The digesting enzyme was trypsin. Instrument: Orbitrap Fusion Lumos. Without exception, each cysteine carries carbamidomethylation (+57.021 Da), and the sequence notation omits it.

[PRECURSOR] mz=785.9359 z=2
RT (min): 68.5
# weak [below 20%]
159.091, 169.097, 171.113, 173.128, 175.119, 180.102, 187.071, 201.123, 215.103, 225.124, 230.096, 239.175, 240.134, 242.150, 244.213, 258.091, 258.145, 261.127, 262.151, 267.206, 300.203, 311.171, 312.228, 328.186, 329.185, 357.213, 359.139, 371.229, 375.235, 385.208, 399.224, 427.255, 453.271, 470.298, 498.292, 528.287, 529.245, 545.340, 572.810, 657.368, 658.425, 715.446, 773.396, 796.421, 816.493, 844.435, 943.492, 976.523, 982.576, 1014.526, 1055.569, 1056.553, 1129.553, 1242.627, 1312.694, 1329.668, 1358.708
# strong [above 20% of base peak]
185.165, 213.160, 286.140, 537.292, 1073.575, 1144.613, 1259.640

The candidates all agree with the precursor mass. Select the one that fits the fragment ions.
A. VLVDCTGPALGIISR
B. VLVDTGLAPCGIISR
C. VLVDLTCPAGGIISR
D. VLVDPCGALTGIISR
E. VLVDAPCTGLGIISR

E fits best.

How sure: 0.99
Peak assignments: {"175.119": "y1", "262.151": "y2", "375.235": "y3", "545.340": "y5", "658.425": "y6", "715.446": "y7", "816.493": "y8", "976.523": "y9", "1073.575": "y10", "537.292": "y10 2+", "1144.613": "y11", "572.810": "y11 2+", "1259.640": "y12", "1358.708": "y13", "213.160": "b2", "312.228": "b3", "427.255": "b4", "498.292": "b5", "1055.569": "y10-H2O", "1056.553": "y10-NH3", "528.287": "y10-H2O 2+", "185.165": "a2", "470.298": "a5", "169.097": "AP internal", "171.113": "GL internal", "173.128": "IS-CO internal", "187.071": "DA internal", "201.123": "IS internal", "215.103": "VD internal", "230.096": "PC-CO internal", "258.091": "PC internal", "286.140": "VDA internal", "328.186": "LVD internal", "359.139": "PCT internal", "371.229": "GIIS internal", "399.224": "LVDA internal", "529.245": "PCTGL internal"}
Further peaks fit a co-eluting peptide: LQSLDAFTGNLYTK [z=2] - b2 242.150, b3 329.185, y7 796.421, y8 943.492, y9 1014.526, y10 1129.553, y11 1242.627, y12 1329.668